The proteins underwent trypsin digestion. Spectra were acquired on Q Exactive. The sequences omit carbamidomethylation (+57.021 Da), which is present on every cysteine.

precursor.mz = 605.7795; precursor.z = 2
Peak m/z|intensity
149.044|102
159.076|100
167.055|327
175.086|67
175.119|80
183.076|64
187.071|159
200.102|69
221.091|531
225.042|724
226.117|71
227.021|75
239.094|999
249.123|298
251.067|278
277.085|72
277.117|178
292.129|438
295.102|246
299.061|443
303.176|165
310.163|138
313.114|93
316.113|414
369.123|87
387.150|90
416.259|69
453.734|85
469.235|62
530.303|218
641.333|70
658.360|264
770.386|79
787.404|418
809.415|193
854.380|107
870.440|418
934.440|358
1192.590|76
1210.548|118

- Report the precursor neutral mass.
  1209.544 Da, found by subtracting 1.00728 from the m/z and multiplying the difference by 2.

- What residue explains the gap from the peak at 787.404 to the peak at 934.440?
  Spacing 147.036 -> methionine (M) with oxidation, residue mass 147.035.

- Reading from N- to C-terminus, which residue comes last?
  Glutamine (Q).

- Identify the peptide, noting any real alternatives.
  FEM[+15.9949]EQNLRQ, probability 0.99

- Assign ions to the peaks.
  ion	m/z
y6	787.40
y7-64	870.44
y7	934.44
a2	249.12
y5	658.36
y4	530.30
b2	277.12
y2	303.18
prec	1210.55
y5-17	641.33
y3	416.26

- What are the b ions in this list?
  b2.

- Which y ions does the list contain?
  y2, y3, y4, y5, y6 and y7.

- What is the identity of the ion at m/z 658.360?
  The ion at m/z 658.360 is y5, corresponding to the last 5 residues (QNLRQ), charge 1+.